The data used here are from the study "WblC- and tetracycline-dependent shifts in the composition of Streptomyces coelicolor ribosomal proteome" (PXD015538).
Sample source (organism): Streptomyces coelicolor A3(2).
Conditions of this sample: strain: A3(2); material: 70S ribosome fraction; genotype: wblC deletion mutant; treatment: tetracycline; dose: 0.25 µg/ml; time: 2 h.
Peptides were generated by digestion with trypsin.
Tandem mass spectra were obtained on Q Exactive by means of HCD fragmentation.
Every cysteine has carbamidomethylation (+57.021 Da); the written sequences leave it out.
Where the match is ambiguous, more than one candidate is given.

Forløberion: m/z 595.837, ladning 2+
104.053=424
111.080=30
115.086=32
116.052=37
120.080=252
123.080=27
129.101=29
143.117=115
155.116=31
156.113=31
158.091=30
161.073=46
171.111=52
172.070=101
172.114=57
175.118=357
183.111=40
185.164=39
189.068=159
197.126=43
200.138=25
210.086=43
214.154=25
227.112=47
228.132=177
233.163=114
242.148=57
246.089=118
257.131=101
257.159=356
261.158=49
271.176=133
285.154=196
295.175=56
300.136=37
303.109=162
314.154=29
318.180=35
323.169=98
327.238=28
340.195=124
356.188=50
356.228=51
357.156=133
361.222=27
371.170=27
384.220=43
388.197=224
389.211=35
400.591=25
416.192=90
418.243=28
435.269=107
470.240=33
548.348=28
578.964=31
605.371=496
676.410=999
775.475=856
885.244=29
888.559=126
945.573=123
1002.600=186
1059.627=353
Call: MGGGLVAGLFLR (confidence 0.99)
Calculated mass: 1189.6641 Da | Intensity explained: 77% | Protein: Probable cytosol aminopeptidase (pepA, Q9S2Q7) | Residues: 453-464 | Organism: Streptomyces coelicolor | Precursor neutral mass: 1189.659 Da
Peaks accounted for: imm(M) (104.053); imm(F) (120.080); GL-28 internal (143.117); y1-17 (158.091); a2 (161.073); GL internal (171.111); GGG internal (172.070); y1 (175.118); b2 (189.068); GGL internal (228.132); LF-28 internal (233.163); AGL internal (242.148); b3 (246.089); LF internal (261.158); y2-17 (271.176); GGGL internal (285.154); b4 (303.109); GLF internal (318.180); a5 (388.197); b5 (416.192); y3-17 (418.243); y3 (435.269); y4 (548.348); y5 (605.371); y6 (676.410); y7 (775.475); y8 (888.559); y9 (945.573); y10 (1002.600); y11 (1059.627)